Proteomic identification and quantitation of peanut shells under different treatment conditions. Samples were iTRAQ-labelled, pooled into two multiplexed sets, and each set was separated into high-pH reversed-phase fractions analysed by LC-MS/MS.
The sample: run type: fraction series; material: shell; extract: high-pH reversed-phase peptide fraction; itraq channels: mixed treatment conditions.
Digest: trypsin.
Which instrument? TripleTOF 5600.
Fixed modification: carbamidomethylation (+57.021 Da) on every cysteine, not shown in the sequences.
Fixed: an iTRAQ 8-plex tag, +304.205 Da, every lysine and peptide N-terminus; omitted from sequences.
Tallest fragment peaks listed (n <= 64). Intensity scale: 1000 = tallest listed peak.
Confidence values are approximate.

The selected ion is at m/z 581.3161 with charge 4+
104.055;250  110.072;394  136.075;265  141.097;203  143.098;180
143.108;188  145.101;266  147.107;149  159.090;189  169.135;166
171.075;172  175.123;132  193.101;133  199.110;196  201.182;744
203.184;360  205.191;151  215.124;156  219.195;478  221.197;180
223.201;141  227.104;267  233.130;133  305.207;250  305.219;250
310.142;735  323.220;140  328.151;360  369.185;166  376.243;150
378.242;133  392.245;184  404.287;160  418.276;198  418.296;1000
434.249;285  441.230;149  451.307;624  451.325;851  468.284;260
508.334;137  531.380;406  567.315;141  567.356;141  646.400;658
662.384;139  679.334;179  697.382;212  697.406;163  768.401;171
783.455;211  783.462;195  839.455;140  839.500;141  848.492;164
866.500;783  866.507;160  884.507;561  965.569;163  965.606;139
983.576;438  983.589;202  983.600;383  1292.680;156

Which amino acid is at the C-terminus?
That is lysine (K).

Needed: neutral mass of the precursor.
2321.235 Da, where the mass equals 4 times (m/z − 1.00728).

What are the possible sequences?
  IIN(deam)HTVPETLMADMK 99%

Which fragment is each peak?
104.055 (immonium M), 110.072 (immonium H), 328.151 (int PET), 418.296 (b1), 434.249 (b5-NH3 2+), 441.230 (y5-H2O 2+), 451.325 (y1), 531.380 (b2), 646.400 (b3), 697.382 (y3), 783.462 (b4), 866.507 (b5-H2O), 884.507 (b5), 965.569 (b6-H2O), 983.576 (b6)

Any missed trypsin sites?
No, none.